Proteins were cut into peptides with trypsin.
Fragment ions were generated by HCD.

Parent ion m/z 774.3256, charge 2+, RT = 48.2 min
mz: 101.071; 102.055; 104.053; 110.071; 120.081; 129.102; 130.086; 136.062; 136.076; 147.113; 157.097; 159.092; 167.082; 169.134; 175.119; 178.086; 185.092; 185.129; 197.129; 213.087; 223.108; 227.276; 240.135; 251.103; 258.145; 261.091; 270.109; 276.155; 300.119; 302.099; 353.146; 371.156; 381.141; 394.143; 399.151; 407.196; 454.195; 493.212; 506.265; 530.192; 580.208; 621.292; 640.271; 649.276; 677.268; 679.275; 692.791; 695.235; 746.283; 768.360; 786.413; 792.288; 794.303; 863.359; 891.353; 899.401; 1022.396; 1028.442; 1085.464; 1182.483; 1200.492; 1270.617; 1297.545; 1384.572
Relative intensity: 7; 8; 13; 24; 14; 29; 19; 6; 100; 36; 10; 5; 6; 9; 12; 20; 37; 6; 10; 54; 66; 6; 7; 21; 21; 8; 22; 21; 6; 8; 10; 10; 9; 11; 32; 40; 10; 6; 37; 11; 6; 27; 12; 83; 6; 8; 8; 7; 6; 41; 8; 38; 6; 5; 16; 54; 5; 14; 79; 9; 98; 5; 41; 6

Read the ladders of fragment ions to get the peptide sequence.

The precursor ion (m/z 774.3256, charge 2+) has a neutral mass of 1546.637 Da.

y fragments, read from the C-terminus, starting with one water and one proton (19.018):
y1 147.113: +128.095 = K
y2 276.155: +129.042 = E
y3 407.196: +131.041 = M
y4 506.265: +99.069 = V
y5 621.292: +115.027 = D
y6 768.360: +147.068 = F
y7 899.401: +131.041 = M
y8 1028.442: +129.041 = E
y9 1085.464: +57.022 = G
y10 1200.492: +115.028 = D
y11 1297.545: +97.053 = P
y12 1384.572: +87.027 = S
Gap between the last y ion and the whole peptide (MH+): 163.07 = Y

The match is the peptide YSPDGEMFDVMEK. Its calculated mass is 1546.632 Da.

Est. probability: 99%
Peak labels:
| m/z | ion |
|---|---|
| 147.113 | y1 |
| 276.155 | y2 |
| 407.196 | y3 |
| 506.265 | y4 |
| 621.292 | y5 |
| 768.360 | y6 |
| 899.401 | y7 |
| 1028.442 | y8 |
| 1085.464 | y9 |
| 1200.492 | y10 |
| 1297.545 | y11 |
| 649.276 | y11^2 |
| 1384.572 | y12 |
| 692.791 | y12^2 |
| 251.103 | b2 |
| 129.102 | y1-18 |
| 130.086 | y1-17 |
| 258.145 | y2-18 |
| 1182.483 | y10-18 |
| 640.271 | y11-18^2 |
| 223.108 | a2 |
| 157.097 | internal SP-28 |
| 167.082 | internal SP-18 |
| 185.092 | internal SP |
| 213.087 | internal PD |
| 261.091 | internal EM |
| 270.109 | internal PDG |
| 300.119 | internal SPD |
| 302.099 | internal DGE |
| 394.143 | internal MFD |
| 399.151 | internal PDGE |
| 493.212 | internal MFDV |
| 530.192 | internal PDGEM |
| 102.055 | immonium E |
| 104.053 | immonium M |
| 120.081 | immonium F |
| 136.076 | immonium Y |